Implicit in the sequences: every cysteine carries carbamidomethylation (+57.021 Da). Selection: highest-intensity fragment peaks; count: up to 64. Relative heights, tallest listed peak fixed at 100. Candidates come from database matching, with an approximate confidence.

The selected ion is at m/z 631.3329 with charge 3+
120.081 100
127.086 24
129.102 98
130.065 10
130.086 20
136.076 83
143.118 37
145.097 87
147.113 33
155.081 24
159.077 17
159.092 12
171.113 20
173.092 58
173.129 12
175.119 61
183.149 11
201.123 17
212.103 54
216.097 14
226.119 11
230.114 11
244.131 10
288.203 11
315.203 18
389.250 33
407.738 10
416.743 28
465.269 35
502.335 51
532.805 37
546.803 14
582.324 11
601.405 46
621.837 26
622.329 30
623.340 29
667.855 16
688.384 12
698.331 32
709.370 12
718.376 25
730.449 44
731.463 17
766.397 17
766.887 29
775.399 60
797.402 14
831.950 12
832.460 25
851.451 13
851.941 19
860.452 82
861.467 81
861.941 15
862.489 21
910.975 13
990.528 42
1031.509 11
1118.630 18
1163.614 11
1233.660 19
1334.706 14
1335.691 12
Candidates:
1) TAGLNTTDKEMEVLTLR (prob. 0.99)
Calculated monoisotopic mass: 1890.9721 Da; Mass error: +2.5 ppm; Share of listed intensity explained: 50%; Precursor neutral mass: 1890.977 Da
Annotated peaks: 175.119 y1 | 288.203 y2 | 389.250 y3 | 502.335 y4 | 601.405 y5 | 730.449 y6 | 990.528 y8 | 1118.630 y9 | 1233.660 y10 | 1334.706 y11 | 667.855 y11(2+) | 718.376 y12(2+) | 775.399 y13(2+) | 831.950 y14(2+) | 860.452 y15(2+) | 173.092 b2 | 230.114 b3 | 1031.509 b10 | 709.370 y12-18(2+) | 766.397 y13-18(2+) | 766.887 y13-17(2+) | 851.451 y15-18(2+) | 851.941 y15-17(2+) | 155.081 b2-18 | 212.103 b3-18 | 145.097 a2 | 143.118 int. GL-28 | 171.113 int. GL | 216.097 int. NT | 244.131 int. DK

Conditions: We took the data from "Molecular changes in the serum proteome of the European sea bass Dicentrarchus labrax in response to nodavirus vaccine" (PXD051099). Species of origin: Dicentrarchus labrax. Recorded for this sample: material: blood serum. The digest was prepared with trypsin. The mass spectrometer used for acquisition was Orbitrap Exploris 480.